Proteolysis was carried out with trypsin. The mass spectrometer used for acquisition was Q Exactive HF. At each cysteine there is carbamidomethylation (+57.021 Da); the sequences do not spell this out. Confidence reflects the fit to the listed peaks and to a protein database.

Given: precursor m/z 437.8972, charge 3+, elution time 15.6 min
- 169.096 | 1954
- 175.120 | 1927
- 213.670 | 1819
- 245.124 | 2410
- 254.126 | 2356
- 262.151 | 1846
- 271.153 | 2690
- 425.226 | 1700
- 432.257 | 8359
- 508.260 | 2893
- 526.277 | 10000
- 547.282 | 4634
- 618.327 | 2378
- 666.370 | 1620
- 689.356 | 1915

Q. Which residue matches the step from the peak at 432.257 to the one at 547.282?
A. gap=115.025; residue=aspartate (D); residue mass=115.027

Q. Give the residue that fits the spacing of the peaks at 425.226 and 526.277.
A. A residue mass of 101.048, that of threonine (T), matches the observed gap of 101.051.

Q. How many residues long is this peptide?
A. Residues: 13.

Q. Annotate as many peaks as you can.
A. 175.120 y(1), 262.151 y(2), 432.257 y(4), 547.282 y(5), 618.327 y(6), 689.356 y(7), 271.153 b(2), 425.226 b(4), 526.277 b(5), 245.124 y(2)-NH3, 254.126 b(2)-NH3, 508.260 b(5)-H2O, 169.096 int PA

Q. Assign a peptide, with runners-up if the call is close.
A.
  NRPGTPAADAVSR (confident)

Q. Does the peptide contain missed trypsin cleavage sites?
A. Count: 0.

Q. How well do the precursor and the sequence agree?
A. The deviation from the calculated m/z of 437.8970 is +0.5 ppm.

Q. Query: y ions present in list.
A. y1, y2, y4, y5, y6 and y7.

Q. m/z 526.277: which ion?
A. m/z 526.277 is labelled b(5), which refers to the first 5 residues (NRPGT), charge 1+.